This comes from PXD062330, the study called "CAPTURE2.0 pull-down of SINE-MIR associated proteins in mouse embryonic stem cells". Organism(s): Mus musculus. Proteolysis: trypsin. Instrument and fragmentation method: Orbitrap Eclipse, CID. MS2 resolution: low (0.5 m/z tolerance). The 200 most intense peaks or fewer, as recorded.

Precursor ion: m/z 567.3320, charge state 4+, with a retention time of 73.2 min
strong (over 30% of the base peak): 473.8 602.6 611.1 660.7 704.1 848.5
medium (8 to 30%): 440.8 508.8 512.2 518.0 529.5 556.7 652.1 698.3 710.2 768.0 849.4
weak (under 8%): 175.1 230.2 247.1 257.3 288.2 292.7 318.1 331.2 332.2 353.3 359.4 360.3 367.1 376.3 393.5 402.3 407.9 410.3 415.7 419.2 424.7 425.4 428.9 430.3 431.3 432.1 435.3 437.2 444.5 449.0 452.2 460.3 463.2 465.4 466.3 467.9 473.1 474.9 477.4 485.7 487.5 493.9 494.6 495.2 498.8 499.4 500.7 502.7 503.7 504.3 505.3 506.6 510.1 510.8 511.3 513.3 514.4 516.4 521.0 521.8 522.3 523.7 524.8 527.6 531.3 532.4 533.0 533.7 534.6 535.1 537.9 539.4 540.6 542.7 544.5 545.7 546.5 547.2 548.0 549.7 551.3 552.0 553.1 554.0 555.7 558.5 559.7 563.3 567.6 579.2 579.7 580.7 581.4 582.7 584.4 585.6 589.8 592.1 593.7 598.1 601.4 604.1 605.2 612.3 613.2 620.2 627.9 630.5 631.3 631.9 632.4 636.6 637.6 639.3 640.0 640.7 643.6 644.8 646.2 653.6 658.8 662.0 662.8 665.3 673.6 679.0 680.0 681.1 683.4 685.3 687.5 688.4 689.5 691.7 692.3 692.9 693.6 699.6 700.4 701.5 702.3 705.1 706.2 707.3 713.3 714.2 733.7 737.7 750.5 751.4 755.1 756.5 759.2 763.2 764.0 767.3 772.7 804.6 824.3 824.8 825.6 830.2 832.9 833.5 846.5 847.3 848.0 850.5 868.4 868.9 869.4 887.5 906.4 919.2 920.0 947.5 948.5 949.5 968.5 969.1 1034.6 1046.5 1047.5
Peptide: (tmt)-TVTAMDVVYALK(tmt)RQGR
Match probability: 99%
Modified residues: a TMT 6/10/11-plex tag on the N-terminus and a TMT 6/10/11-plex tag on K12; Chemical formula: C94[13C]8H174N26[15N]2O27S; Calculated monoisotopic mass: 2265.3033 Da; Precursor neutral mass: 2265.299 Da; Stretches of unproven order: T1-V2, L11-G15
Peak annotations:
473.8	y10+++
602.6	b4+
611.1	y8++
660.7	y9++
848.5	b6+
652.1	y9-NH3++
710.2	y10++
849.4	b6+ 13C
529.5	y7++
698.3	b15+++
512.2	y11+++
440.8	y9+++
531.3	b3+
947.5	b7+
919.2	y14++
832.9	y12++
430.3	b2+
493.9	y6++
584.4	b4-H2O+
532.4	b3+ 13C
948.5	b7+ 13C
431.3	b2+ 13C